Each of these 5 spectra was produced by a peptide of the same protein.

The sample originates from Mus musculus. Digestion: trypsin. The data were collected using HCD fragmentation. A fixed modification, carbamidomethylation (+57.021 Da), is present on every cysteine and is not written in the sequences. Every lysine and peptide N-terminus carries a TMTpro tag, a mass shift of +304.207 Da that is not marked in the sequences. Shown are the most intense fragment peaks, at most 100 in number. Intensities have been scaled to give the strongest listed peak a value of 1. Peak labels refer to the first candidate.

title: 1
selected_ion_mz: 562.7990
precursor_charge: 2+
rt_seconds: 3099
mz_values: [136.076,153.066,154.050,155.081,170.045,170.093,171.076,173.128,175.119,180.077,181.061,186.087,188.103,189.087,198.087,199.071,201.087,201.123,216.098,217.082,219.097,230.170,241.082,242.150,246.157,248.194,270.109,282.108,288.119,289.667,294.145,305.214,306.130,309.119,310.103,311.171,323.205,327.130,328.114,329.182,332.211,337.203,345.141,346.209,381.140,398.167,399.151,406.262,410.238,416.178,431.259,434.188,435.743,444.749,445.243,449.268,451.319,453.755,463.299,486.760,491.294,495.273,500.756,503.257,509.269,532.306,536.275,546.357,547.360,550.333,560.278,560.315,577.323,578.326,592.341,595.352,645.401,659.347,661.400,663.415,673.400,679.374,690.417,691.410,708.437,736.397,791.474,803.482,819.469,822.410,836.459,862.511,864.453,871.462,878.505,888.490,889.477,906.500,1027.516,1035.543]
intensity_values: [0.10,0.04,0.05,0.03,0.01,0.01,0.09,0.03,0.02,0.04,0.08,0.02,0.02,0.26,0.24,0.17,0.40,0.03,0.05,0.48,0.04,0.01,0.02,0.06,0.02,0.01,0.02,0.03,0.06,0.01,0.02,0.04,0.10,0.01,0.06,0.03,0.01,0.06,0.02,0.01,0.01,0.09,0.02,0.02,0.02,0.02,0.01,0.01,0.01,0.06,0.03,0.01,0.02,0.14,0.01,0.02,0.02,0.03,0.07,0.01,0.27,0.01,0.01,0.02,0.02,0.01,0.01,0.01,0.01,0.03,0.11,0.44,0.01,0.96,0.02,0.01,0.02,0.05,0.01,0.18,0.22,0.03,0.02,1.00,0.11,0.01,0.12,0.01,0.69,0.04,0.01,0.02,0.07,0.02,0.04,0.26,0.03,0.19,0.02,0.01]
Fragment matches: 691.410 (b3), 578.326 (b2), 819.469 (b4), 217.082 (SE internal), 560.315 (b2-H2O), 201.087 (y2-H2O), 491.294 (b1), 189.087 (SE-CO internal), 888.490 (b5-H2O), 198.087 (QS-H2O internal), 673.400 (b3-H2O), 906.500 (b5), 663.415 (a3), 199.071 (SE-H2O internal), 791.474 (a4), 306.130 (y3), 463.299 (a1), 327.130 (QSE-H2O internal), 242.150 (LQ internal), 416.178 (y4-H2O), 288.119 (y3-H2O), 216.098 (QS internal), 305.214 (tag ion), 878.505 (a5), 219.097 (y2), 173.128 (SL-CO internal), 550.333 (a2), 311.171 (SLQ-H2O internal), 889.477 (b5-NH3), 201.123 (SL internal), 188.103 (QS-CO internal), 345.141 (QSE internal), 329.182 (SLQ internal), 1035.543 (b6), 434.188 (y4)
Call: WSLQSEA
Match probability: 99%
Also possible: none

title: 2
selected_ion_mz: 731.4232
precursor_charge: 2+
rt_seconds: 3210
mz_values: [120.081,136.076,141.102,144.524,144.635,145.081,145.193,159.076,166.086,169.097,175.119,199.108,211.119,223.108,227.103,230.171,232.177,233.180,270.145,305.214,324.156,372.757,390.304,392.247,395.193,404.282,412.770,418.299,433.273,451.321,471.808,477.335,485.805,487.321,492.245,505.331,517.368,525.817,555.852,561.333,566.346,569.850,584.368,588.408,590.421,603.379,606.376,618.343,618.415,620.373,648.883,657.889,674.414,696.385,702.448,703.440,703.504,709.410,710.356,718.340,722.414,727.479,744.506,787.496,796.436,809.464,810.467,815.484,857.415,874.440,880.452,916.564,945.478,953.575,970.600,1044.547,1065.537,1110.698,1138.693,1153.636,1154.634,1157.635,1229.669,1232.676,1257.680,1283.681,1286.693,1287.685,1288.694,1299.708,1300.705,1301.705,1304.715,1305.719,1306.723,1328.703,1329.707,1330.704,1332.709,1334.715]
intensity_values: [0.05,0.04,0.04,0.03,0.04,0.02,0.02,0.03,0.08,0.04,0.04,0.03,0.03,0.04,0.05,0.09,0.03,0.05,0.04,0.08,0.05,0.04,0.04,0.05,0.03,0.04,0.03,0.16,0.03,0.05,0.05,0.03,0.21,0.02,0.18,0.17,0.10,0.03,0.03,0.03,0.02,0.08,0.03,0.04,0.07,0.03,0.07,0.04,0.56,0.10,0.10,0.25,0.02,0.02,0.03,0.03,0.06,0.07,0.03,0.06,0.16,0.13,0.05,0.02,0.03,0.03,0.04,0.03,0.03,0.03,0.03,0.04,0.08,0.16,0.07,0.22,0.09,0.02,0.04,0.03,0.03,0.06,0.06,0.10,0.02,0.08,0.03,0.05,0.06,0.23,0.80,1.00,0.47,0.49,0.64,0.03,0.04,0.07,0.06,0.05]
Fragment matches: 1044.547 (y10), 485.805 (b6++), 492.245 (y5), 418.299 (b1), 953.575 (b6-NH3), 722.414 (precursor-H2O++), 727.479 (b4-NH3), 517.368 (b2), 620.373 (b9++), 648.883 (b10++), 945.478 (y9), 305.214 (tag ion), 166.086 (y1), 569.850 (b8++), 970.600 (b6), 718.340 (y7), 120.081 (imm F), 744.506 (b4), 324.156 (y3), 390.304 (a1), 223.108 (y2), 588.408 (b3), 1138.693 (b8), 270.145 (PAT internal), 525.817 (b7-NH3++), 561.333 (b8-NH3++), 395.193 (y4), 874.440 (y8), 412.770 (b5-NH3++), 857.415 (y8-NH3), 1110.698 (a8)
Call: LVARPEPATGF
Match probability: 99%
Also possible: none

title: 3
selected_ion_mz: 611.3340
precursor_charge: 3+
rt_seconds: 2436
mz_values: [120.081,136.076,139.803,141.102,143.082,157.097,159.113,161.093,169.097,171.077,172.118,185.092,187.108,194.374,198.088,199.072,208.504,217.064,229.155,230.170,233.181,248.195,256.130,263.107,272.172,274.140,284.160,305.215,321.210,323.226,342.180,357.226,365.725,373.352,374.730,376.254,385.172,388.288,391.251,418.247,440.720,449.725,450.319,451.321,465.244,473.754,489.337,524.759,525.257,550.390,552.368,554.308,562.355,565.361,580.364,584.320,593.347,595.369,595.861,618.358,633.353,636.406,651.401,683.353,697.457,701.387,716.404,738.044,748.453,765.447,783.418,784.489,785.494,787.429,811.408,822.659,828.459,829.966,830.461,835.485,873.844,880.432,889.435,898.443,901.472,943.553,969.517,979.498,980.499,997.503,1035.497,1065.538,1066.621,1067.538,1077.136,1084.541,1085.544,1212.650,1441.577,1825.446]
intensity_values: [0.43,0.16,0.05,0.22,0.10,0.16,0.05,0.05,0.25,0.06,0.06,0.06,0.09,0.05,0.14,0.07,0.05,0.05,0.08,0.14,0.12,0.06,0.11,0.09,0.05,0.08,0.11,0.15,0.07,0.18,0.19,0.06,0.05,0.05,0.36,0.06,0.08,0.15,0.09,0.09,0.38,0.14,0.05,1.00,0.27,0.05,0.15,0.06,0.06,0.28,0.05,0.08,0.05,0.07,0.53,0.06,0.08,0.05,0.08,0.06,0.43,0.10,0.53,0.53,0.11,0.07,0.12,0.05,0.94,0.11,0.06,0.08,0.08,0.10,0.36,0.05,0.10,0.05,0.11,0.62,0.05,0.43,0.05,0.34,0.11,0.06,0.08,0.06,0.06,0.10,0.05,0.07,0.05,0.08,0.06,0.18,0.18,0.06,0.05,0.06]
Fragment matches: 451.321 (y1), 748.453 (y4), 835.485 (y5), 580.364 (y2), 683.353 (b3), 651.401 (y3), 880.432 (b5-H2O), 120.081 (imm F), 374.730 (y4++), 811.408 (b4), 898.443 (b5), 465.244 (b1), 169.097 (PA internal), 141.102 (PA-CO internal), 1085.544 (b7 iso1), 1084.541 (b7), 157.097 (SP-CO internal), 305.215 (tag ion), 256.130 (SPA internal), 284.160 (VSP internal), 997.503 (b6), 187.108 (SV internal), 418.247 (y5++), 274.140 (SVS internal), 969.517 (a6), 385.172 (SPAE internal), 584.320 (a2), 980.499 (b6-H2O iso1), 979.498 (b6-H2O), 783.418 (a4), 185.092 (SP internal), 159.113 (SV-CO internal), 562.355 (y2-H2O), 365.725 (y4-H2O++)
Call: CFAQSVSPAEK
Match probability: 99%
Also possible: none

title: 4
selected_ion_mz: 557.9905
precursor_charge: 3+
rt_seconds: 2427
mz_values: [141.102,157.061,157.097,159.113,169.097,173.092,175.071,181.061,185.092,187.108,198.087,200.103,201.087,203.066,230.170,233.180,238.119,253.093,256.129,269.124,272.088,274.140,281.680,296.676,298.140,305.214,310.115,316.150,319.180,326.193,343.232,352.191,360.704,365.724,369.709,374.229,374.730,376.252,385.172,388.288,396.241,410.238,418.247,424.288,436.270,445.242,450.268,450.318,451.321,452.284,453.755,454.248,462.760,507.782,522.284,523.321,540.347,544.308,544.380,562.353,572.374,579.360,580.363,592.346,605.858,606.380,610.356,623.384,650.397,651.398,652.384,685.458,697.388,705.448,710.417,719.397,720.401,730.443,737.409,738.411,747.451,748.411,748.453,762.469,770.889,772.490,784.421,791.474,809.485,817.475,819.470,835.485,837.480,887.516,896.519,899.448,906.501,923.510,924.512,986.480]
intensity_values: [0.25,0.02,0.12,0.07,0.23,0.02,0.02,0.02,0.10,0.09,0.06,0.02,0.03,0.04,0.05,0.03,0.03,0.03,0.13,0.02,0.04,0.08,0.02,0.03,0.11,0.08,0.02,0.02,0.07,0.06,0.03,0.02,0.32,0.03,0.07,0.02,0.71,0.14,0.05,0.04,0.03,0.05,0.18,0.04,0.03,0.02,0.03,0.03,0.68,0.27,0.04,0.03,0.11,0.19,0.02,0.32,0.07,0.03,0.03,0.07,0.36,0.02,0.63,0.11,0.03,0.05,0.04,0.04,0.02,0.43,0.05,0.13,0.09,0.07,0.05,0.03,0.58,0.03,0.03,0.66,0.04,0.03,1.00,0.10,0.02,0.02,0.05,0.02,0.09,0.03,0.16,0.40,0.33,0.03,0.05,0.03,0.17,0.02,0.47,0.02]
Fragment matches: 748.453 (y4), 374.730 (y4++), 451.321 (y1), 738.411 (b4), 580.363 (y2), 720.401 (b4-H2O), 924.512 (b6), 651.398 (y3), 835.485 (y5), 837.480 (b5), 523.321 (b2), 452.284 (b1), 141.102 (PA-CO internal), 169.097 (PA internal), 418.247 (y5++), 906.501 (b6-H2O), 819.470 (b5-H2O), 256.129 (SPA internal), 157.097 (SP-CO internal), 298.140 (PAE internal), 185.092 (SP internal), 187.108 (SV internal), 809.485 (a5), 305.214 (tag ion), 274.140 (SVS internal), 562.353 (y2-H2O), 159.113 (SV-CO internal), 710.417 (a4), 896.519 (a6), 385.172 (SPAE internal), 424.288 (a1), 623.384 (a3), 365.724 (y4-H2O++), 238.119 (SPA-H2O internal), 730.443 (y4-H2O), 201.087 (AE internal), 817.475 (y5-H2O), 281.680 (y2-H2O++), 173.092 (AE-CO internal), 200.103 (AQ internal)
Call: FAQSVSPAEK
Match probability: 99%
Also possible: none

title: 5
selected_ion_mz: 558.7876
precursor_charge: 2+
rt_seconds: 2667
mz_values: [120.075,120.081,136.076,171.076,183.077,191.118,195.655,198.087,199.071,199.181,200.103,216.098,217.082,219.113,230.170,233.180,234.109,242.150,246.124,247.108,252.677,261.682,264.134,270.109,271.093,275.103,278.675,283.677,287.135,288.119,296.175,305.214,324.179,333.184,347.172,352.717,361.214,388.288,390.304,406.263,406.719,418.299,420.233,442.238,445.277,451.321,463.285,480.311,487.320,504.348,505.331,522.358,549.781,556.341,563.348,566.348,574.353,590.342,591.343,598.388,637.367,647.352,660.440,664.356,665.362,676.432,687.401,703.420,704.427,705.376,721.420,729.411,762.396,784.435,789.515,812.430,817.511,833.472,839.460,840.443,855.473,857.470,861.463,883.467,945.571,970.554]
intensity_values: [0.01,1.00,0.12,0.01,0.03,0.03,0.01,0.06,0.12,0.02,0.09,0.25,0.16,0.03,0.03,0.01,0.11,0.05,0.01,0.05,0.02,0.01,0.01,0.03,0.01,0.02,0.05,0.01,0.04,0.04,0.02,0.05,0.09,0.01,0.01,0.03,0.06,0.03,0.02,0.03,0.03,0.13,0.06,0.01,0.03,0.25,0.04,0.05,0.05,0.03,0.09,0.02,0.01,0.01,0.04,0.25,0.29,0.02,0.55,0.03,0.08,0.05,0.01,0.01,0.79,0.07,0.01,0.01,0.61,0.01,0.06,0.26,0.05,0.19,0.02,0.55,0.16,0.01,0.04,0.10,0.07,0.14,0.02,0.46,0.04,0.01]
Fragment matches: 120.081 (imm F), 665.362 (b3), 812.430 (b4), 883.467 (b5), 216.098 (y2-H2O), 784.435 (a4), 217.082 (y2-NH3), 418.299 (b1), 234.109 (y2), 505.331 (b2), 200.103 (AQ internal), 637.367 (a3), 855.473 (a5), 305.214 (tag ion), 487.320 (b2-H2O), 647.352 (b3-H2O), 287.135 (y3-H2O), 288.119 (y3-NH3), 191.118 (FA-CO internal), 219.113 (FA internal), 390.304 (a1), 549.781 (precursor-H2O++), 347.172 (FAQ internal)
Call: LSCFAQS
Match probability: 95%
Also possible: none

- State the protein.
  Fascin (Fscn1, Q61553).

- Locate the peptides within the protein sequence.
  WSLQSEA (101-107), LSCFAQS (119-125), CFAQSVSPAEK (121-131), FAQSVSPAEK (122-131), LVARPEPATGF (202-212).

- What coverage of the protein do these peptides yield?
  31/493 residues (6%).